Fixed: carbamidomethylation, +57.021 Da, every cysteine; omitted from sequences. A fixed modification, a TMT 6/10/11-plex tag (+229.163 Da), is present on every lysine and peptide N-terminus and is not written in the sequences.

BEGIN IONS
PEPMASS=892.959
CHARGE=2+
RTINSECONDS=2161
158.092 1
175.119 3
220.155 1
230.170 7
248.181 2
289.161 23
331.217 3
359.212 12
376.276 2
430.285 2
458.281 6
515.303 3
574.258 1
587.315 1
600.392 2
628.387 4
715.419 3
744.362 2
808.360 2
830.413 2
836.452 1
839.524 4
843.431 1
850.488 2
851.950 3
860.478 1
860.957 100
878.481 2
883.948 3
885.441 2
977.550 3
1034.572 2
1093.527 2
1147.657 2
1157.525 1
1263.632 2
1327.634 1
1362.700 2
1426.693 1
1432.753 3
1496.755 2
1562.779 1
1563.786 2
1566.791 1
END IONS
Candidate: EVGLSYVGISM(+15.99)DGGR
Assignment confidence: 99%
Formula: C73[13C]4H126N19[15N]O26S
Explained intensity: 90%
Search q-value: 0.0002
Residues the ladder does not order: S10-D12
Ion assignments:
- y1-NH3, 158.092
- y1, 175.119
- whole tag, 230.170
- y3, 289.161
- a1, 331.217
- b1, 359.212
- a2, 430.285
- b2, 458.281
- b3, 515.303
- y6-CH4SO, 574.258
- a4, 600.392
- b4, 628.387
- b5, 715.419
- y8-CH4SO, 744.362
- y8, 808.360
- y9-CH4SO, 843.431
- a6, 850.488
- b6-H2O, 860.478
- precursor-CH4SO++, 860.957
- b6, 878.481
- precursor-H2O++, 883.948
- b7, 977.550
- b8, 1034.572
- y11-CH4SO, 1093.527
- b9, 1147.657
- y11, 1157.525
- y13-CH4SO, 1263.632
- y13, 1327.634
- y14-CH4SO, 1362.700
- y14, 1426.693
- b12-CH4SO, 1432.753
- b12, 1496.755

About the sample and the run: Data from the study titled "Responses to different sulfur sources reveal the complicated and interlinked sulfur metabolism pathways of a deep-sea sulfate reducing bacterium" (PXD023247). Derived from Oceanidesulfovibrio marinus. Proteolysis: trypsin. The mass spectrometer used was Q Exactive Plus, with HCD as the fragmentation method.